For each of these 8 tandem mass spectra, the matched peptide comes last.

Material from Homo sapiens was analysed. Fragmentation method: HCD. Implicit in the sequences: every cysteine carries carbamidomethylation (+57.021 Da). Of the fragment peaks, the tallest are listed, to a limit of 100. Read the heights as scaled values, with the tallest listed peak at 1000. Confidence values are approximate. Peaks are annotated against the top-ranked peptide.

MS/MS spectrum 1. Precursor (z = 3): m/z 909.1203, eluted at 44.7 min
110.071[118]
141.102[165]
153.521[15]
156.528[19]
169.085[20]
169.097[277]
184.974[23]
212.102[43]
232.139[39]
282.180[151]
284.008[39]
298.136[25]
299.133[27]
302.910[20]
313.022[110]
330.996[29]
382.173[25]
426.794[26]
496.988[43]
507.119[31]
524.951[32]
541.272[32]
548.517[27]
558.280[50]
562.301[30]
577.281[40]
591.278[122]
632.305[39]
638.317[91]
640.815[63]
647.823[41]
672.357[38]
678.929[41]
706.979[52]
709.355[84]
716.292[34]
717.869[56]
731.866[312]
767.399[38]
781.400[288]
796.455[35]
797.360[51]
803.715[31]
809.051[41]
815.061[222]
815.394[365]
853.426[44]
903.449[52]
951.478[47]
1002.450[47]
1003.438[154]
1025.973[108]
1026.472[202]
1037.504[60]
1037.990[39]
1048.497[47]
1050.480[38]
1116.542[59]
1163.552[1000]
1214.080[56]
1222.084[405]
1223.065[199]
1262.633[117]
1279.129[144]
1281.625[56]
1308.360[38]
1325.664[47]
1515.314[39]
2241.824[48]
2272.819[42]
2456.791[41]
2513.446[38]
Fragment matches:
- 638.317: y6
- 709.355: y7 +A
- 951.478: y9 +LE
- 1163.552: y11 +PD
- 1262.633: y12 +V
- 1037.504: y20²⁺
- 1116.542: y22²⁺ +SA
- 1222.084: y24²⁺ +PN
- 815.061: y24³⁺
- 169.097: b2 +AP
- 282.180: b3 +L
- 1325.664: b14
- 731.866: b15²⁺ +H
- 781.400: b16²⁺ +V
- 1048.497: y10-H2O
- 562.301: b6-H2O
- 141.102: a2
- 212.102: int PN
- 299.133: int PNS
- 110.071: Imm-H
- 815.394: y24³⁺ iso1
First choice: APLPNSASVSSSLNHVPDLEAGPSSYK with an M+1 precursor (90%)
Calculated mass: 2723.3402 Da | Source protein: Splicing regulator RBM11 (RBM11, P57052) | Taxon: Homo sapiens | Observed mass: 2724.339 Da (M+1 peak)

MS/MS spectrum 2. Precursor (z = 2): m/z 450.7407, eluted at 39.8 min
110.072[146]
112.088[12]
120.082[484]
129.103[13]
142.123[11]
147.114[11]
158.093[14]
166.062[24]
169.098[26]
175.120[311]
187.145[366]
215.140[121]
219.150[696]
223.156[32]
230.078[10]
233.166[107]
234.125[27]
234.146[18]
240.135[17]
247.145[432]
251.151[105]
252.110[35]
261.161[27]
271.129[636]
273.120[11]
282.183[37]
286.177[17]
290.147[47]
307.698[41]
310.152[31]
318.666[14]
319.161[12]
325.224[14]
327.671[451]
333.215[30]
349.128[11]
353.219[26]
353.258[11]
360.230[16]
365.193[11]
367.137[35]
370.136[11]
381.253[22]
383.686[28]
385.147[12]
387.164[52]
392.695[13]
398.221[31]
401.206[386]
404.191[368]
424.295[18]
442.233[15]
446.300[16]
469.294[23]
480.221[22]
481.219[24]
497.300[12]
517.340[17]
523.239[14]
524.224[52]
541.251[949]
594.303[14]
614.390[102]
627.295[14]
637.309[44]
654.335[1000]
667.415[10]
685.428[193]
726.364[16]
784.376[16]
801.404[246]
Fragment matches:
- 175.120: y1 +R
- 290.147: y2 +D
- 404.191: y3 +N
- 541.251: y4 +H
- 271.129: y4²⁺
- 654.335: y5 +L
- 327.671: y5²⁺
- 801.404: y6 +F
- 401.206: y6²⁺
- 247.145: b2 +VF
- 360.230: b3 +L
- 726.364: b6 +HND
- 158.093: y1-NH3
- 273.120: y2-NH3
- 387.164: y3-NH3
- 523.239: y4-H2O
- 524.224: y4-NH3
- 637.309: y5-NH3
- 318.666: y5-H2O²⁺
- 319.161: y5-NH3²⁺
- 784.376: y6-NH3
- 392.695: y6-NH3²⁺
- 594.303: b5-NH3
- 219.150: a2
- 223.156: int LH-CO
- 230.078: int ND
- 233.166: int FL-CO
- 251.151: int LH
- 252.110: int HN
- 261.161: int FL
- 365.193: int LHN
- 367.137: int HND
- 398.221: int FLH
- 480.221: int LHND
- 110.072: Imm-H
- 112.088: Imm-R-NH3
- 120.082: Imm-F
First choice: VFLHNDR (99%)
Calculated mass: 899.4613 Da | Source protein: Nucleolar protein 10 (NOL10, Q9BSC4) | Position in protein: 111-117 | Taxon: Homo sapiens | Observed mass: 899.467 Da

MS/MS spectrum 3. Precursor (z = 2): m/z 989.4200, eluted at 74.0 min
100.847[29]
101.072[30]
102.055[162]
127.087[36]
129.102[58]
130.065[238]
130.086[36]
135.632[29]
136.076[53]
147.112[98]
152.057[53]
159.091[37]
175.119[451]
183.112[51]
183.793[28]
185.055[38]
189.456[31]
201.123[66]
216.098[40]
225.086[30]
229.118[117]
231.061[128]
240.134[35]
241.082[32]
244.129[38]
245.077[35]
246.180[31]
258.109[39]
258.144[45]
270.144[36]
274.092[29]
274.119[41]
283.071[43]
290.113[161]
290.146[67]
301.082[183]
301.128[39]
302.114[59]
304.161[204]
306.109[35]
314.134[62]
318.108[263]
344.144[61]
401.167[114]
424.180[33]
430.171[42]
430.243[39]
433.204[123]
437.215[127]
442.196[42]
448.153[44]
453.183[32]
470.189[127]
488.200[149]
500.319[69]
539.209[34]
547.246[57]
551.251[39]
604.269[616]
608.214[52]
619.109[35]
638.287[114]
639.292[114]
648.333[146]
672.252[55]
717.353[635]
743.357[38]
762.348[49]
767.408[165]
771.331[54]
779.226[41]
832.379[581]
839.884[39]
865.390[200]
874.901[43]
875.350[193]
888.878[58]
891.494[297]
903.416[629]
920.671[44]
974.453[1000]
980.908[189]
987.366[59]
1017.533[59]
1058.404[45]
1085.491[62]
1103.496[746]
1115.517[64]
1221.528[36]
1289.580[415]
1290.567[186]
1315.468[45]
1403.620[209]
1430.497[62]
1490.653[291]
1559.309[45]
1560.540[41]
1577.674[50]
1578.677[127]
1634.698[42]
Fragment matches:
- 175.119: y1 +R
- 304.161: y2 +E
- 433.204: y3 +E
- 547.246: y4 +N
- 604.269: y5 +G
- 717.353: y6 +L
- 832.379: y7 +D
- 903.416: y8 +A
- 974.453: y9 +A
- 1103.496: y10 +E
- 1289.580: y11 +W
- 1403.620: y12 +N
- 1490.653: y13 +S
- 1577.674: y14 +S
- 1634.698: y15 +G
- 231.061: b2 +DD
- 344.144: b3 +L
- 401.167: b4 +G
- 488.200: b5 +S
- 875.350: b8 +SNW
- 1085.491: y10-H2O
- 865.390: y16-H2O²⁺
- 470.189: b5-H2O
- 672.252: b7-NH3
- 987.366: b9-NH3
- 1058.404: b10-NH3
- 980.908: precursor-NH3²⁺
- 201.123: int DL-CO
- 229.118: int DL
- 240.134: int LGS-H2O
- 258.109: int AAD
- 258.144: int LGS
- 301.128: int NW
- 430.171: int NWE
- 102.055: Imm-E
- 159.091: Imm-W
First choice: DDLGSSNWEAADLGNEER (99%)
Calculated mass: 1976.8348 Da | Source protein: Small acidic protein (SMAP, O00193) | Position in protein: 20-37 | Taxon: Homo sapiens | Observed mass: 1976.825 Da

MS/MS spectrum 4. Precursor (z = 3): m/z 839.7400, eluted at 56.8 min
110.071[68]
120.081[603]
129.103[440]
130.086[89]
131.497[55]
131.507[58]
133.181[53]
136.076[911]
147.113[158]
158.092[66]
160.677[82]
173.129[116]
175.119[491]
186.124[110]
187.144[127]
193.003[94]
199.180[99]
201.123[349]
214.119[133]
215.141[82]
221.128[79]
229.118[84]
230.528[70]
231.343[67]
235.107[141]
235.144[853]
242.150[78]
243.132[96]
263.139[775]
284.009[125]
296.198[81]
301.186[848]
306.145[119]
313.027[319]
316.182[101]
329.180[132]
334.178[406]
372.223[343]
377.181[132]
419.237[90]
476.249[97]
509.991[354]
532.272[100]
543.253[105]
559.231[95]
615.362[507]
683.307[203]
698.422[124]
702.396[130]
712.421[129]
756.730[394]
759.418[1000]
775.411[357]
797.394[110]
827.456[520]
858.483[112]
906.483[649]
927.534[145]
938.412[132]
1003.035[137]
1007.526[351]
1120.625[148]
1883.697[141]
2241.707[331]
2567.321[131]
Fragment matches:
- 175.119: y1 +R
- 419.237: y3 +LM
- 615.362: y5 +PV
- 702.396: y6 +S
- 759.418: y7 +G
- 906.483: y8 +F
- 1007.526: y9 +T
- 1120.625: y10 +L
- 158.092: y1-NH3
- 214.119: int AAA
- 306.145: int YAA
- 334.178: int VYA
- 377.181: int YAAA
- 120.081: Imm-F
- 136.076: Imm-Y
First choice: [+42.0106]-KVYAAATEDMDCLTFGSPVLMR (90%)
Calculated mass: 2516.1750 Da | Source protein: Flap endonuclease 1 (FEN1, P39748) | Position in protein: 171-192 | Taxon: Homo sapiens | Observed mass: 2516.198 Da

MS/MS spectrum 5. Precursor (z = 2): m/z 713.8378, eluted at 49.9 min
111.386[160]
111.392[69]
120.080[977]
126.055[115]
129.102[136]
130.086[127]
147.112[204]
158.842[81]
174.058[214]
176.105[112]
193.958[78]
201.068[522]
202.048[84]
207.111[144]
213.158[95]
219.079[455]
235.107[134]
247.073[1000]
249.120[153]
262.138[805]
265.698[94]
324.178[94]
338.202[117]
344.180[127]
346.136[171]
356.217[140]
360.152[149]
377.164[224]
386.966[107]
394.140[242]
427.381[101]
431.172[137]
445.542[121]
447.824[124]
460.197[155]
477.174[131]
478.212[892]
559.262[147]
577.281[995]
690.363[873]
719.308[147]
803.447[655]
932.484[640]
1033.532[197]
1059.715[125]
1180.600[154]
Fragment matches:
- 147.112: y1 +K
- 262.138: y2 +D
- 377.164: y3 +D
- 478.212: y4 +T
- 577.281: y5 +V
- 690.363: y6 +I
- 803.447: y7 +L
- 932.484: y8 +E
- 1033.532: y9 +T
- 1180.600: y10 +F
- 247.073: b2 +MD
- 394.140: b3 +F
- 129.102: y1-H2O
- 130.086: y1-NH3
- 460.197: y4-H2O
- 559.262: y5-H2O
- 477.174: b4-H2O
- 719.308: b6-H2O
- 219.079: a2
- 213.158: int IV
- 249.120: int FT
- 338.202: int ELI-H2O
- 344.180: int TEL
- 356.217: int ELI
- 431.172: int VTDD
- 120.080: Imm-F
First choice: MDFTELIVTDDK (99%)
Calculated mass: 1425.6697 Da | Source protein: Transmembrane domain-containing protein TMIGD3 (TMIGD3, P0DMS9) | Position in protein: 165-176 | Taxon: Homo sapiens | Observed mass: 1425.661 Da

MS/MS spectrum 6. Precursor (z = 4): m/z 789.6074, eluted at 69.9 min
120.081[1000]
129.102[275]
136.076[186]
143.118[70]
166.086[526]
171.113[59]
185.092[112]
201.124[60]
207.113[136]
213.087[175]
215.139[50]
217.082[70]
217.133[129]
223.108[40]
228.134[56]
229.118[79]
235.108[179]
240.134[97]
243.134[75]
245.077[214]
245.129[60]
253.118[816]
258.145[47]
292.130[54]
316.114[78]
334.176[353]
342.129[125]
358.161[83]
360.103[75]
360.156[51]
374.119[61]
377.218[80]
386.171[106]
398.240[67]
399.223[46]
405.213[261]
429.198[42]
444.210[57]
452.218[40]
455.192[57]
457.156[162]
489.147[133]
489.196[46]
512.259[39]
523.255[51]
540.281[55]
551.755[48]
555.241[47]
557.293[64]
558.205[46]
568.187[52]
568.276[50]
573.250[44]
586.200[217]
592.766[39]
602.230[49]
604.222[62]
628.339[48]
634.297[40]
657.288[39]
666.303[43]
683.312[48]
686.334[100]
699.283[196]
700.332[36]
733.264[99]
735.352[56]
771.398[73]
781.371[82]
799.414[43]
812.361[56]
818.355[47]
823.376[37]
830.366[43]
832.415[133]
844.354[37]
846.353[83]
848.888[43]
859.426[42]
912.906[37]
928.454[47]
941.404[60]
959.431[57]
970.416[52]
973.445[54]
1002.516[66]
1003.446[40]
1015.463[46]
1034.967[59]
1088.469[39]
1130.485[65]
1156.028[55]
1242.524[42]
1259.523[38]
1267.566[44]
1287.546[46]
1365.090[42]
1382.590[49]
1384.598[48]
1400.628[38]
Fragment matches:
- 166.086: y1 +F
- 253.118: y2 +S
- 781.371: y7
- 512.259: y9²⁺ +NK
- 1267.566: y11 +ED
- 634.297: y11²⁺
- 1382.590: y12 +D
- 912.906: y16²⁺
- 970.416: y17²⁺ +D
- 1003.446: y26³⁺
- 245.129: b2 +FP
- 360.156: b3 +D
- 489.196: b4 +E
- 604.222: b5 +D
- 733.264: b6 +E
- 846.353: b7 +I
- 959.431: b8 +L
- 1088.469: b9 +E
- 666.303: b11²⁺ +KD
- 235.108: y2-H2O
- 405.213: y4-H2O
- 657.288: b11-H2O²⁺
- 217.133: a2
- 818.355: a7
- 240.134: int GIS-H2O
- 258.145: int GIS
- 316.114: int DEA
- 342.129: int PDE
- 358.161: int DEI
- 360.103: int DED
- 374.119: int EDE
- 429.198: int DEAL
- 444.210: int KDEA
- 457.156: int PDED
- 489.147: int DEDE
- 586.200: int PDEDE
- 699.283: int PDEDEI
- 120.081: Imm-F
First choice: FPDEDEILEKDEALEDEDNKKDDGISF (99%)
Calculated mass: 3154.3990 Da | Source protein: Eukaryotic translation initiation factor 2 subunit 2 (EIF2S2, P20042) | Position in protein: 133-159 | Taxon: Homo sapiens | Observed mass: 3154.400 Da

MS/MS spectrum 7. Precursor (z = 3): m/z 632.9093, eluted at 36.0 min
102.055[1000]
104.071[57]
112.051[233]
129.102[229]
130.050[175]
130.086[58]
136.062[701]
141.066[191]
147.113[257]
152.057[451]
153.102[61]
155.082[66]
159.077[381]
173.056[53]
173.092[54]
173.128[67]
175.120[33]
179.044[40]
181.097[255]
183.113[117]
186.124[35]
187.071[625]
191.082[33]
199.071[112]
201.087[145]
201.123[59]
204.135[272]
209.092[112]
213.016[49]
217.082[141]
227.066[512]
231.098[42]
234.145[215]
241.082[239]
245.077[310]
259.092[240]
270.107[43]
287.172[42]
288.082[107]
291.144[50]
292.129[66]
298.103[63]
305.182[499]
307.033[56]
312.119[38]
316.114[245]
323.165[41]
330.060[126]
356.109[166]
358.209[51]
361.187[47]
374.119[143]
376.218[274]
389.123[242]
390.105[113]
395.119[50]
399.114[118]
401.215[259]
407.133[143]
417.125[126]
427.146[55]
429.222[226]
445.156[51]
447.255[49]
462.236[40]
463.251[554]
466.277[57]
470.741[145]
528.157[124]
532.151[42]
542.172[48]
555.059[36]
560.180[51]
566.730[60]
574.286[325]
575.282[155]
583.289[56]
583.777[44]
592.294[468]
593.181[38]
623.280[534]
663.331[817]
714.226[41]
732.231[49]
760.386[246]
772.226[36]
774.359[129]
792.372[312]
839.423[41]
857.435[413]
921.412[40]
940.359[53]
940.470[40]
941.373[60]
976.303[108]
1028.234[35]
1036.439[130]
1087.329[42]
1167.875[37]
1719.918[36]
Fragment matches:
- 147.113: y1 +K
- 204.135: y2 +G
- 305.182: y3 +T
- 376.218: y4 +A
- 463.251: y5 +S
- 592.294: y6 +E
- 663.331: y7 +A
- 792.372: y8 +E
- 921.412: y9 +E
- 1036.439: y10 +D
- 187.071: b2 +GE
- 316.114: b3 +E
- 445.156: b4 +E
- 560.180: b5 +D
- 732.231: b7 +GD
- 976.303: b9 +ED
- 129.102: y1-H2O
- 130.086: y1-NH3
- 186.124: y2-H2O
- 287.172: y3-H2O
- 358.209: y4-H2O
- 574.286: y6-H2O
- 323.165: y7-H2O²⁺
- 774.359: y8-H2O
- 298.103: b3-H2O
- 427.146: b4-H2O
- 542.172: b5-H2O
- 714.226: b7-H2O
- 1087.329: b10-H2O
- 159.077: a2
- 288.082: int DGD
- 356.109: int EED-H2O
- 374.119: int EED
- 417.125: int EDGD
- 102.055: Imm-E
First choice: GEEEDGDEDEEAESATGK (99%)
Calculated mass: 1895.7028 Da | Source protein: Prothymosin alpha (PTMA, P06454) | Position in protein: 72-89 | Taxon: Homo sapiens | Observed mass: 1895.706 Da

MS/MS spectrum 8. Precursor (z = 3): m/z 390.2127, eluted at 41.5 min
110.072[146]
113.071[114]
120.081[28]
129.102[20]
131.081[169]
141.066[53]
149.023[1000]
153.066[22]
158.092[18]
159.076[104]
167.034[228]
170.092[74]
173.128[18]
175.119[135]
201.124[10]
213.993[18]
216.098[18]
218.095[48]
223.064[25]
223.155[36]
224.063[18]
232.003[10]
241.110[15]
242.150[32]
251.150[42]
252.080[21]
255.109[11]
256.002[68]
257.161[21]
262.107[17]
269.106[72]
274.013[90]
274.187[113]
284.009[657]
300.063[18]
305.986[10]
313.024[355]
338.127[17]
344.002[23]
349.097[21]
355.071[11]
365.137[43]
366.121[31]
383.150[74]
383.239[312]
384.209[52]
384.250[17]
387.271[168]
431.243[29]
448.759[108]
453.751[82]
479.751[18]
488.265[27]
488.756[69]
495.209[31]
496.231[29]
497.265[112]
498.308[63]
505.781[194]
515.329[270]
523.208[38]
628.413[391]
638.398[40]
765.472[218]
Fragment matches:
- 175.119: y1 +R
- 274.187: y2 +V
- 387.271: y3 +L
- 515.329: y4 +Q
- 628.413: y5 +L
- 765.472: y6 +H
- 383.239: y6²⁺
- 448.759: y7²⁺ +M
- 505.781: y8²⁺ +N
- 159.076: b2 +GT
- 158.092: y1-NH3
- 257.161: y2-NH3
- 497.265: y8-NH3²⁺
- 141.066: b2-H2O
- 255.109: b3-H2O
- 523.208: b5-H2O
- 262.107: b5-H2O²⁺
- 488.756: b9-H2O²⁺
- 131.081: a2
- 384.209: precursor-H2O³⁺
- 216.098: int TN
- 223.155: int HL-CO
- 241.110: int MH-CO
- 242.150: int LQ
- 251.150: int HL
- 269.106: int MH
- 383.150: int NMH
- 496.231: int NMHL
- 110.072: Imm-H
First choice: GTNMHLQLVR (99%)
Calculated mass: 1167.6183 Da | Source protein: N-terminal EF-hand calcium-binding protein 2 (NECAB2, Q7Z6G3) | Position in protein: 280-289 | Taxon: Homo sapiens | Observed mass: 1167.616 Da